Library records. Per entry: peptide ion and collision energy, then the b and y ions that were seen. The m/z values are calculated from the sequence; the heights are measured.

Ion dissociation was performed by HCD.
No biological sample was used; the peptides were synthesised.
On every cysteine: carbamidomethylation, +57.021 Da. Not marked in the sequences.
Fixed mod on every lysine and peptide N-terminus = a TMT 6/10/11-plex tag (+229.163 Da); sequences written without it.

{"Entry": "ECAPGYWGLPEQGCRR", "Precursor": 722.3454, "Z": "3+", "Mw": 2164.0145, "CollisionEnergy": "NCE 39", "mz_array": [1263.603, 1150.519, 1093.497, 907.418, 903.912, 902.426, 823.896, 788.378, 744.355, 711.341, 687.333, 676.331, 629.809, 590.281, 548.272, 536.769, 519.243, 508.259, 491.251, 451.717, 359.213, 338.669, 331.220, 274.640, 175.119], "intensity_array": [9, 37, 10, 86, 20, 19, 8, 40, 99, 5, 6, 16, 14, 100, 5, 13, 44, 11, 11, 66, 32, 41, 22, 5, 61], "label": ["b9", "b8", "b7", "b6", "y15^2", "y7", "y14^2", "y13^2", "b5", "y11^2", "b4", "y5", "y10^2", "b3", "y4", "y9^2", "b2", "y8^2", "y3", "y7^2", "b1", "y5^2", "y2", "y4^2", "y1"]}

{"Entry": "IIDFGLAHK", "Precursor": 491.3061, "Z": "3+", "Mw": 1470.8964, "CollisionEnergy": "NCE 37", "mz_array": [1016.573, 959.576, 901.546, 888.539, 775.455, 754.477, 718.434, 697.456, 584.372, 571.365, 565.332, 513.335, 508.790, 456.338, 451.276, 377.742, 376.276, 349.232, 343.254, 292.690, 257.171], "intensity_array": [1, 14, 1, 28, 100, 5, 16, 3, 36, 79, 3, 64, 1, 11, 9, 4, 82, 4, 17, 24, 82], "label": ["y7", "b7", "y6", "b6", "b5", "y5", "b4", "y4", "y3", "b3", "y8^2", "y2", "y7^2", "b2", "y6^2", "y5^2", "y1", "y4^2", "b1", "y3^2", "y2^2"]}

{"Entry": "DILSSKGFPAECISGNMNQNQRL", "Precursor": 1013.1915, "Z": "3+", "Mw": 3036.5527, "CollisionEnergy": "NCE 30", "mz_array": [1731.790, 1563.700, 1434.658, 1347.189, 1290.647, 1274.627, 1234.105, 1190.589, 1161.543, 1074.511, 1068.064, 1011.043, 982.532, 939.016, 882.474, 866.399, 802.458, 772.406, 745.429, 737.937, 702.419, 658.397, 653.892, 580.358, 571.365, 551.847, 530.305, 458.281, 345.197], "intensity_array": [20, 7, 16, 12, 14, 10, 11, 9, 35, 20, 11, 7, 22, 30, 37, 11, 30, 8, 9, 24, 6, 9, 100, 23, 22, 15, 5, 20, 52], "label": ["y15", "y13", "y12", "y22^2", "y21^2", "y11", "y20^2", "y19^2", "y10", "y9", "b16^2", "b15^2", "b14^2", "b13^2", "b12^2", "y15^2", "b11^2", "y6", "b5", "b10^2", "b9^2", "b4", "b8^2", "b7^2", "b3", "b6^2", "y4", "b2", "b1"]}

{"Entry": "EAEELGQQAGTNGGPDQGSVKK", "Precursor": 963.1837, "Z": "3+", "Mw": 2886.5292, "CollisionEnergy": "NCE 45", "mz_array": [1430.837, 1316.794, 1242.616, 1219.741, 1185.595, 1114.558, 1104.714, 986.499, 976.656, 919.634, 858.441, 851.978, 832.602, 801.419, 733.534, 715.922, 688.335, 658.901, 559.292, 552.861, 488.831, 460.321, 430.250, 416.805, 376.276, 359.213], "intensity_array": [1, 2, 2, 1, 3, 8, 4, 20, 9, 4, 28, 1, 4, 35, 13, 3, 100, 3, 52, 8, 2, 1, 25, 1, 23, 38], "label": ["y10", "y8", "b10", "y7", "b9", "b8", "y6", "b7", "y5", "y4", "b6", "y13^2", "y3", "b5", "y2", "y10^2", "b4", "y8^2", "b3", "y6^2", "y5^2", "y4^2", "b2", "y3^2", "y1", "b1"]}

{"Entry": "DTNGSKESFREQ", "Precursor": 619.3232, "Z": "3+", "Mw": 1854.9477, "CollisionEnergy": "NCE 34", "mz_array": [795.363, 756.386, 712.875, 705.862, 704.341, 666.321, 648.841, 639.341, 617.309, 595.825, 560.288, 531.303, 446.245, 432.220, 345.197, 147.076], "intensity_array": [10, 100, 42, 18, 17, 41, 19, 58, 11, 83, 22, 39, 10, 9, 80, 49], "label": ["y6", "y11^2", "b9^2", "y10^2", "b5", "y5", "y9^2", "b8^2", "b4", "b7^2", "b3", "b6^2", "b2", "y3", "b1", "y1"]}

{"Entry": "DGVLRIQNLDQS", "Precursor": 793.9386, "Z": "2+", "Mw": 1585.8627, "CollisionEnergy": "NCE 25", "mz_array": [1353.769, 1242.680, 1086.590, 1011.615, 883.556, 770.472, 741.417, 677.388, 619.875, 614.371, 563.333, 506.311, 501.287, 349.135, 345.197, 234.108], "intensity_array": [1, 6, 1, 1, 1, 2, 27, 100, 7, 2, 3, 2, 3, 2, 13, 2], "label": ["b10", "y11", "y9", "b7", "b6", "b5", "b11^2", "b10^2", "b9^2", "b4", "b8^2", "b7^2", "b3", "y3", "b1", "y2"]}

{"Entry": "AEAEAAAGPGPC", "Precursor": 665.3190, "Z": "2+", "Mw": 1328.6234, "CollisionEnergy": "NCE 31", "mz_array": [1054.537, 900.462, 843.441, 772.404, 701.367, 630.330, 558.234, 501.287, 487.197, 430.250, 430.175, 333.123, 301.207, 276.101, 179.048], "intensity_array": [17, 61, 51, 51, 31, 18, 6, 6, 40, 7, 75, 23, 5, 100, 10], "label": ["b10", "b8", "b7", "b6", "b5", "b4", "y6", "b3", "y5", "b2", "y4", "y3", "b1", "y2", "y1"]}

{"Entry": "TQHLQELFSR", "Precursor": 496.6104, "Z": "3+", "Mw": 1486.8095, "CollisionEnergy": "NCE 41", "mz_array": [1029.548, 892.489, 779.405, 709.419, 651.346, 596.335, 579.307, 522.303, 483.764, 459.276, 419.243, 409.219, 355.213, 331.218, 298.671, 262.151, 175.119], "intensity_array": [1, 10, 26, 4, 22, 38, 2, 20, 4, 100, 5, 12, 4, 28, 22, 7, 18], "label": ["y8", "y7", "y6", "b4", "y5", "b3", "y9^2", "y4", "b6^2", "b2", "b5^2", "y3", "b4^2", "b1", "b3^2", "y2", "y1"]}

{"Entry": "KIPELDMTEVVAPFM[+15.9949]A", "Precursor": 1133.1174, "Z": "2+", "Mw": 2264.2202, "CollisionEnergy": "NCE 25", "mz_array": [1785.023, 1713.986, 1614.918, 1515.849, 1386.807, 1154.719, 1088.594, 1039.692, 1015.076, 893.015, 857.497, 807.962, 758.428, 750.385, 700.512, 693.907, 651.317, 587.428, 552.249, 481.212, 384.159, 237.090], "intensity_array": [18, 14, 6, 4, 2, 4, 4, 2, 5, 49, 36, 26, 15, 2, 8, 2, 5, 2, 43, 100, 5, 11], "label": ["b12", "b11", "b10", "b9", "b8", "b6", "b15^2", "b5", "b14^2", "b12^2", "b11^2", "b10^2", "b9^2", "y7", "b2", "b8^2", "y6", "b1", "y5", "y4", "y3", "y2"]}

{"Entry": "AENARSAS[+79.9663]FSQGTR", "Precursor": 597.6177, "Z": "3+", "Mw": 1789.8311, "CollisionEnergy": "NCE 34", "mz_array": [729.832, 695.347, 615.330, 548.279, 544.293, 465.254, 461.247, 430.250, 429.735, 386.219, 333.188, 301.207, 175.119], "intensity_array": [11, 95, 25, 74, 69, 29, 21, 58, 34, 80, 27, 12, 100], "label": ["b11^2", "y6", "b4", "y5", "b3", "b7^2", "y4", "b2", "b6^2", "b5^2", "y3", "b1", "y1"]}

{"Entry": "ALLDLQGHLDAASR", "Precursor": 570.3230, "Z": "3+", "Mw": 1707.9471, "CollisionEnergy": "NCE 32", "mz_array": [1182.586, 1067.559, 954.475, 940.567, 883.545, 826.417, 769.395, 767.925, 755.486, 724.409, 704.881, 688.890, 653.372, 648.339, 642.402, 632.336, 595.858, 591.797, 539.316, 534.283, 527.375, 519.252, 477.741, 414.291, 413.712, 404.225, 385.201, 333.188, 301.207, 262.151, 175.119], "intensity_array": [2, 2, 8, 35, 20, 47, 17, 3, 29, 5, 2, 7, 18, 2, 100, 60, 8, 2, 30, 28, 11, 51, 6, 10, 23, 28, 33, 4, 4, 2, 7], "label": ["y11", "y10", "y9", "b7", "b6", "y8", "y7", "b13^2", "b5", "b12^2", "y13^2", "b11^2", "b10^2", "y12^2", "b4", "y6", "b9^2", "y11^2", "b8^2", "y10^2", "b3", "y5", "y9^2", "b2", "y8^2", "y4", "y7^2", "y3", "b1", "y2", "y1"]}